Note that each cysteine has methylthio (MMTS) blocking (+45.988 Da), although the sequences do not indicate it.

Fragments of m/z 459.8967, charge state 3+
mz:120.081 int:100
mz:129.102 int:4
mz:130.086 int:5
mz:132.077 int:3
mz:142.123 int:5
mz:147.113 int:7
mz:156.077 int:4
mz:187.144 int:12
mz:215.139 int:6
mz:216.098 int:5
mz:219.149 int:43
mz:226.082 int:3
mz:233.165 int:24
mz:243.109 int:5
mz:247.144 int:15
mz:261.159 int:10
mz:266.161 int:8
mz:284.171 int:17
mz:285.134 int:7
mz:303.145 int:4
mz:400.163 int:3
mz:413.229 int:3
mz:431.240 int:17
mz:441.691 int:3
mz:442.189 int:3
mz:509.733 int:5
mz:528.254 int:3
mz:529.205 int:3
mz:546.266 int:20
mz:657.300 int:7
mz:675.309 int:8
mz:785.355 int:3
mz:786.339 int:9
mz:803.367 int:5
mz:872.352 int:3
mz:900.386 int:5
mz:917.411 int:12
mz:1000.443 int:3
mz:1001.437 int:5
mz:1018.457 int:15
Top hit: VFLTNQEN[Deamidated]FHK 99%
Molecular formula: C63H92N16O19
Mass error: -3.0 ppm
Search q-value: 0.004
Organism: Marchantia polymorpha
Ions assigned:
mz:120.081 int:100 = Imm-F
mz:129.102 int:4 = y1-H2O
mz:130.086 int:5 = y1-NH3
mz:132.077 int:3 = ?
mz:142.123 int:5 = ?
mz:147.113 int:7 = y1
mz:156.077 int:4 = ?
mz:187.144 int:12 = int LT-CO
mz:215.139 int:6 = int LT
mz:216.098 int:5 = int TN
mz:219.149 int:43 = a2
mz:226.082 int:3 = ?
mz:233.165 int:24 = int FL-CO
mz:243.109 int:5 = int NQ
mz:247.144 int:15 = b2
mz:261.159 int:10 = int FL
mz:266.161 int:8 = y2-H2O
mz:284.171 int:17 = y2
mz:285.134 int:7 = int FH
mz:303.145 int:4 = ?
mz:400.163 int:3 = int N[Deamidated]FH
mz:413.229 int:3 = y3-H2O
mz:431.240 int:17 = y3
mz:441.691 int:3 = ?
mz:442.189 int:3 = ?
mz:509.733 int:5 = y8 2+
mz:528.254 int:3 = y4-H2O
mz:529.205 int:3 = int EN[Deamidated]FH
mz:546.266 int:20 = y4
mz:657.300 int:7 = y5-H2O
mz:675.309 int:8 = y5
mz:785.355 int:3 = y6-H2O
mz:786.339 int:9 = y6-NH3
mz:803.367 int:5 = y6
mz:872.352 int:3 = ?
mz:900.386 int:5 = y7-NH3
mz:917.411 int:12 = y7
mz:1000.443 int:3 = y8-H2O
mz:1001.437 int:5 = y8-NH3
mz:1018.457 int:15 = y8

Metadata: The sample under study is from Marchantia polymorpha. Proteolytic enzyme: trypsin. Instrument used: Orbitrap Exploris 480. Fragmentation used: HCD.